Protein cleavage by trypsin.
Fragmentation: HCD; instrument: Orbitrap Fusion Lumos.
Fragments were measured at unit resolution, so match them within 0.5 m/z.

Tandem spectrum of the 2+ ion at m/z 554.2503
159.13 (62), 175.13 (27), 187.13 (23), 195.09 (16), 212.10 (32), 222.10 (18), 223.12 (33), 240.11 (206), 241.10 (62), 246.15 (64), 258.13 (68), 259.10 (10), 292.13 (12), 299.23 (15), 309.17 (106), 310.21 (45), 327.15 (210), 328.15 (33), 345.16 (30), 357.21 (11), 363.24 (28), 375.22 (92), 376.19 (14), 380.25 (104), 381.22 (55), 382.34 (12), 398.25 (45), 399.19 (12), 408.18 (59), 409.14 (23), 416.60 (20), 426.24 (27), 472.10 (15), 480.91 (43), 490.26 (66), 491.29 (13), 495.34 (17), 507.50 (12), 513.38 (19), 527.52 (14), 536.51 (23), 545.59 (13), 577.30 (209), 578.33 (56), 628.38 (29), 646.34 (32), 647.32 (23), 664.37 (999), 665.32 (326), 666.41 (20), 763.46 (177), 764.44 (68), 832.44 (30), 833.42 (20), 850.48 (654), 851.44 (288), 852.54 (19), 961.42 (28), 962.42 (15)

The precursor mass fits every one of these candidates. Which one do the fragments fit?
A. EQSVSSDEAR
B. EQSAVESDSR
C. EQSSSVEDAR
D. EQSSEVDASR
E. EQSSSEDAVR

Pick A, EQSVSSDEAR. For the b and y ions, the match counts are 11 for A, 7 for B, 8 for C, 6 for D and 6 for E.

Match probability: 99%
Peak assignments:
175.13,y1
240.11,b2-H2O
246.15,y2
258.13,b2
327.15,b3-H2O
345.16,b3
375.22,y3
376.19,y3 M+1
426.24,b4-H2O
490.26,y4
491.29,y4 M+1
577.30,y5
578.33,y5 M+1
646.34,y6-H2O
664.37,y6
665.32,y6 M+1
763.46,y7
764.44,y7 M+1
832.44,y8-H2O
850.48,y8
851.44,y8 M+1
961.42,y9-NH3
962.42,y9-NH3 M+1